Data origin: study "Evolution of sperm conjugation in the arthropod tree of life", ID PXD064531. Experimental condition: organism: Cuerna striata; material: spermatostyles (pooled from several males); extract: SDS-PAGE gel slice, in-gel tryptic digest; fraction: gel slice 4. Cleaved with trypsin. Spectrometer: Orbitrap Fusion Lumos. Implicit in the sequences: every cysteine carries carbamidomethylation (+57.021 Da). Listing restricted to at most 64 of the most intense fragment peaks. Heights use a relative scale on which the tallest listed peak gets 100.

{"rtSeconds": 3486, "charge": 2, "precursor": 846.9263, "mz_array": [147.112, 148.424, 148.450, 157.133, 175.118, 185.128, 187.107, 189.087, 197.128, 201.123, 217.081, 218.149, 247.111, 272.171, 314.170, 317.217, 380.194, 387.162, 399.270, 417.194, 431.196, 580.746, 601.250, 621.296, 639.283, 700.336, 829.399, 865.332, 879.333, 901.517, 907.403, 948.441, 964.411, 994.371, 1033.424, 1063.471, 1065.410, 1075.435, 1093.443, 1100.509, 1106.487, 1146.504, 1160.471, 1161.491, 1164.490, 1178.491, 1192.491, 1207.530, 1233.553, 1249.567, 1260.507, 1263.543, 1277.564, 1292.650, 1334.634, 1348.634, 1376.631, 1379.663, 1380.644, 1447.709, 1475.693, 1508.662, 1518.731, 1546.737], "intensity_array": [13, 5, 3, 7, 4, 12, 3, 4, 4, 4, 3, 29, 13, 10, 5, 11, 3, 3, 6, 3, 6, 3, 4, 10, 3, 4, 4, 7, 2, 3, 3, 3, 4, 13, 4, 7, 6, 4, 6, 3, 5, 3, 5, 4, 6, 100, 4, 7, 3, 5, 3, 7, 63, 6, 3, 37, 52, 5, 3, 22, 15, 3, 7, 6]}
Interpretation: LAESFEDRDDVVVAK
Match confidence: confident, 99%
Could also be: -
Mods: none
Molecular formula: C73H117N19O27
Theoretical neutral mass: 1691.8366 Da
Precursor mass error: +0.8 ppm
Share of listed intensity explained: 70%
Protein: protein disulfide-isomerase (g.27570, A0A1B6G600)
Position in protein: 142-156
Precursor neutral mass: 1691.838 Da
Order not shown by the fragments: L1-A2, F5-D7
Peaks accounted for: b10 1178.491 | b11 1277.564 | b12 1376.631 | a12 1348.634 | y2 218.149 | a13 1447.709 | b13 1475.693 | y1 147.112 | b2 185.128 | y3 317.217 | b9 1063.471 | a14 1518.731 | a2 157.133 | b14 1546.737 | y11 1292.650 | b10-H2O 1160.471 | a11 1249.567 | y12 1379.663 | b3 314.170 | int. ES-CO 189.087 | y2-NH3 201.123 | y8 901.517 | b11²⁺ 639.283 | int. DRD 387.162 | b10-H2O²⁺ 580.746 | int. ES 217.081 | b8 948.441